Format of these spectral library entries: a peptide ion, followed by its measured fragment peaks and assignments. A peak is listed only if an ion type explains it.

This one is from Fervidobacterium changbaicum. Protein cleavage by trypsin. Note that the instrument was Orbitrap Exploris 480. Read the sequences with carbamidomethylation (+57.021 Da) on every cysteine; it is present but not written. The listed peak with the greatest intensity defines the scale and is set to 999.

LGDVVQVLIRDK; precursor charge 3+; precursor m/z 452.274
moz = 129.102, intensity = 380, label = y1-H2O; moz = 130.086, intensity = 118, label = y1-NH3; moz = 143.118, intensity = 225, label = a2; moz = 147.112, intensity = 193, label = y1; moz = 171.112, intensity = 239, label = b2;
moz = 244.128, intensity = 105, label = y2-H2O; moz = 272.124, intensity = 903, label = int(GDV); moz = 286.140, intensity = 325, label = b3; moz = 371.192, intensity = 255, label = int(GDVV); moz = 385.206, intensity = 125, label = b4;
moz = 418.242, intensity = 213, label = y3; moz = 427.264, intensity = 100, label = y7-H2O++; moz = 427.762, intensity = 204, label = y7-NH3++; moz = 436.271, intensity = 125, label = y7++; moz = 484.278, intensity = 114, label = b5;
moz = 485.810, intensity = 106, label = y8++; moz = 531.323, intensity = 432, label = y4; moz = 621.362, intensity = 424, label = y11++; moz = 644.407, intensity = 913, label = y5; moz = 743.475, intensity = 999, label = y6;
moz = 854.512, intensity = 345, label = y7-NH3; moz = 871.533, intensity = 999, label = y7; moz = 970.602, intensity = 445, label = y8
ID confidence: 99%

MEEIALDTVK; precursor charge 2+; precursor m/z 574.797
moz = 129.102, intensity = 265, label = y1-H2O; moz = 130.086, intensity = 105, label = y1-NH3; moz = 147.112, intensity = 259, label = y1; moz = 229.155, intensity = 62, label = y2-NH3; moz = 233.095, intensity = 999, label = a2;
moz = 246.181, intensity = 94, label = y2; moz = 261.090, intensity = 930, label = b2; moz = 300.157, intensity = 66, label = int(ALD); moz = 312.157, intensity = 175, label = int(LDT-H2O); moz = 314.170, intensity = 96, label = int(EIA);
moz = 330.167, intensity = 169, label = int(LDT); moz = 347.229, intensity = 213, label = y3; moz = 390.132, intensity = 445, label = b3; moz = 401.203, intensity = 109, label = int(ALDT); moz = 462.257, intensity = 302, label = y4;
moz = 646.375, intensity = 746, label = y6; moz = 759.461, intensity = 392, label = y7; moz = 870.495, intensity = 135, label = y8-H2O; moz = 888.502, intensity = 730, label = y8; moz = 999.528, intensity = 70, label = y9-H2O;
moz = 1017.540, intensity = 341, label = y9
ID confidence: 99%

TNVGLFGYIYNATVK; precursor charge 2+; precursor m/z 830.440
moz = 120.081, intensity = 149, label = Imm-F; moz = 129.103, intensity = 54, label = y1-H2O; moz = 136.076, intensity = 83, label = Imm-Y; moz = 143.118, intensity = 40, label = int(GL-CO); moz = 147.113, intensity = 46, label = y1;
moz = 171.112, intensity = 32, label = int(GL); moz = 186.123, intensity = 56, label = int(NV-CO); moz = 188.103, intensity = 46, label = a2; moz = 199.071, intensity = 42, label = b2-NH3; moz = 214.119, intensity = 73, label = int(NV);
moz = 216.098, intensity = 999, label = b2; moz = 270.181, intensity = 48, label = int(VGL); moz = 271.141, intensity = 56, label = int(NVG); moz = 297.155, intensity = 29, label = b3-H2O; moz = 315.166, intensity = 124, label = b3;
moz = 347.228, intensity = 49, label = y3; moz = 354.177, intensity = 55, label = b4-H2O; moz = 355.160, intensity = 132, label = b4-NH3; moz = 372.186, intensity = 202, label = b4; moz = 418.265, intensity = 69, label = y4;
moz = 457.280, intensity = 80, label = a5; moz = 467.260, intensity = 36, label = b5-H2O; moz = 468.245, intensity = 88, label = b5-NH3; moz = 481.242, intensity = 34, label = int(LFGY); moz = 485.270, intensity = 68, label = b5;
moz = 532.310, intensity = 109, label = y5; moz = 614.325, intensity = 31, label = b6-H2O; moz = 615.315, intensity = 50, label = b6-NH3; moz = 695.369, intensity = 239, label = y6; moz = 808.454, intensity = 138, label = y7;
moz = 971.518, intensity = 105, label = y8; moz = 1011.508, intensity = 32, label = y9-NH3; moz = 1028.540, intensity = 482, label = y9; moz = 1175.609, intensity = 437, label = y10; moz = 1288.698, intensity = 69, label = y11;
moz = 1345.716, intensity = 236, label = y12; moz = 1444.780, intensity = 40, label = y13
ID confidence: 99%